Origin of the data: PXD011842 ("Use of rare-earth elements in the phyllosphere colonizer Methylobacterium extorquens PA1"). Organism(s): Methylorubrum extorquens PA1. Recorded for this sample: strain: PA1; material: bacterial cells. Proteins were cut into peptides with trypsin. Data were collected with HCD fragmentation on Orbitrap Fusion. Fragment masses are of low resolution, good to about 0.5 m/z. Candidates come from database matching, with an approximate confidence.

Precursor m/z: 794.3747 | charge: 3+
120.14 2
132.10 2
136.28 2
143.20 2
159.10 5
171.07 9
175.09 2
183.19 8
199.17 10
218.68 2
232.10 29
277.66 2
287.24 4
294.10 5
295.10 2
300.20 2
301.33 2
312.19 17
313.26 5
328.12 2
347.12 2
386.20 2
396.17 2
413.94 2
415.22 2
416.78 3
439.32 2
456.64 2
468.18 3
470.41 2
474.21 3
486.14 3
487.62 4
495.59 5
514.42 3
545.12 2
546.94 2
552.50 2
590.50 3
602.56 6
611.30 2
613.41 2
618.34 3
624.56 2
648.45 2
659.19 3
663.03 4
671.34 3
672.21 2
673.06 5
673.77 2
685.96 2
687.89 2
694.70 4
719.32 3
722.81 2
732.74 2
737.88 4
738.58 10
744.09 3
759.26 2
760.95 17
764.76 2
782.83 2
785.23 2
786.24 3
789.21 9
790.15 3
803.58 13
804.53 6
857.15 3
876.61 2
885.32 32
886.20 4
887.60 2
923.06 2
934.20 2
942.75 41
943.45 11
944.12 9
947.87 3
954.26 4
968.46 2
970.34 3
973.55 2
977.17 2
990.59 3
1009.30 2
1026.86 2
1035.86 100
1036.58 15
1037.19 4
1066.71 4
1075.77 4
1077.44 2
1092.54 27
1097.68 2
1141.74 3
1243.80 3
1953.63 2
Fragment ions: y1 +R = 175.09, y2 +G = 232.10, y3 +D = 347.12, y10++ = 602.56, y13++ +SAL = 737.88, y14++ +M = 803.58, y15++ +Y = 885.32, y16++ +D = 942.75, y17++ +W = 1035.86, y19+++ +PI = 760.95, b2 +TP = 199.17, b3 +I = 312.19, b5 +WD = 613.41, b18++ = 1075.77, b3-H2O = 294.10, b12-H2O++ = 687.89, a2 = 171.07, imm W = 159.10
Best candidate: TPIWDYMSALVDEERVEDGR
Confidence: near certain, 99%
PTMs: none; Elemental formula: C103H157N27O36S; Theoretical neutral mass: 2380.1005 Da; Precursor error: +0.7 ppm; Explained intensity: 51%; Bond coverage: 11 of 19; Precursor neutral mass: 2380.102 Da